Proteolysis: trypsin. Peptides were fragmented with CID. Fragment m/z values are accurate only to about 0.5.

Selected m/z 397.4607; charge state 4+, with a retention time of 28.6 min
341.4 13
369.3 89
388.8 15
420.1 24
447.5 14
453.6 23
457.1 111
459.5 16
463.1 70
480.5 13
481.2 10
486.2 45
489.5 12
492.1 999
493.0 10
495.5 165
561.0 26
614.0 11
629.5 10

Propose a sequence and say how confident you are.
LSEHNIKFQEVDK (high, 99%)

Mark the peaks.
420.1 [y10+++]; 457.1 [y11-H2O+++]; 463.1 [y11+++]; 492.1 [y12+++]; 561.0 [y9++]

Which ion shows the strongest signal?
At m/z 492.1: y12+++, corresponding to the last 12 residues (SEHNIKFQEVDK), charge 3+.